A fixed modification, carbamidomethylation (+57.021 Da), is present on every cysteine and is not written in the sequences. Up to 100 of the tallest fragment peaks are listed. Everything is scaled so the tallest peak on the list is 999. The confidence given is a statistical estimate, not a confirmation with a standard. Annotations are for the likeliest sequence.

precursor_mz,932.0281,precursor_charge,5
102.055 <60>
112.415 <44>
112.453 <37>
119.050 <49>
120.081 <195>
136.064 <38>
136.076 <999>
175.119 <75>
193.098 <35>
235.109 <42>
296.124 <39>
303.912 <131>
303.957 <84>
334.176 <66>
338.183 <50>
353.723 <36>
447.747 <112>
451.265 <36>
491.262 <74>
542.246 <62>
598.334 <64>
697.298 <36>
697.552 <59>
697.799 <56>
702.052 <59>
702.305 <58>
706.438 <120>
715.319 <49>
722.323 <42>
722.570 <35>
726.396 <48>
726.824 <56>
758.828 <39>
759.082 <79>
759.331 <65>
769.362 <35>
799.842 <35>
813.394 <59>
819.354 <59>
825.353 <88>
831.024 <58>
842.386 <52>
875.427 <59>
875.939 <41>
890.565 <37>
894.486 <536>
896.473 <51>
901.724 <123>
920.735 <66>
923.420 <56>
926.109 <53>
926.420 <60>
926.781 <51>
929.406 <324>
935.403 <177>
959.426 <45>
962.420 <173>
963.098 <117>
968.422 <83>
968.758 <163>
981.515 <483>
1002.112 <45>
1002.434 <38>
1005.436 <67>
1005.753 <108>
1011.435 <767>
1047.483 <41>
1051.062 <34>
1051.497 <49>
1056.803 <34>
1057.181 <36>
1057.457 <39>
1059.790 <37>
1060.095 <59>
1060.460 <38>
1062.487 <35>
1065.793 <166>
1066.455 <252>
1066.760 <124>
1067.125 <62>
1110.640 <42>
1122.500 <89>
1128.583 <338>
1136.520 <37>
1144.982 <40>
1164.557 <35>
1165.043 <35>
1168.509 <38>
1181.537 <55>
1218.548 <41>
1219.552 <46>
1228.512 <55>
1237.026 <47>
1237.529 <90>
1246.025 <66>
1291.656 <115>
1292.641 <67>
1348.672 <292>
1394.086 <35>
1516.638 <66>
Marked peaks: 175.119 y1 +R | 338.183 y2 +Y | 451.265 y3 +L | 598.334 y4 +F | 726.396 y5 +Q | 894.486 y7 +PA | 447.747 y7(2+) | 981.515 y8 +S | 491.262 y8(2+) | 1128.583 y9 +F | 1291.656 y10 +Y | 1348.672 y11 +G | 1047.483 y26(3+) | 1136.520 b9 | 758.828 b13(2+) | 1144.982 b19(2+) | 1246.025 b21(2+) +TT | 831.024 b21(3+) | 901.724 b23(3+) +PD | 935.403 b24(3+) +T | 968.422 b25(3+) +V | 1516.638 b26(2+) +E | 1011.435 b26(3+) | 1065.793 b27(3+) +Y | 1122.500 b29(3+) +LG | 1237.026 b21-H2O(2+) | 235.109 int(FS) | 334.176 int(YLG) | 542.246 int(PDTVE) | 102.055 imm. E | 120.081 imm. F | 136.076 imm. Y | 759.331 b13(2+)+i | 968.758 b25(3+)+i | 1237.529 b21-H2O(2+)+i
Candidate: LEHTHFFSHHGEGGHYHYDTTPDTVEYLGYFSPAQFLYR, confident, 99%
Chemical formula: C217H287N55O62
Calculated mass: 4655.0996 Da
Precursor mass error: +1.0 ppm
Cleavages seen: 19 of 38
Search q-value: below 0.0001
Order taken from the database: L1-H9, H10-G13, G14-D19, P22-D23, P33-A34

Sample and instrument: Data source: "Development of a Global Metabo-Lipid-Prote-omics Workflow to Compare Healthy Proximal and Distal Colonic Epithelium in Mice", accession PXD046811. Organism(s): Mus musculus. Experimental condition: genotype: wild type; health: healthy. The digest was prepared with trypsin. Fragmentation was carried out by HCD, with Q Exactive HF-X as the instrument.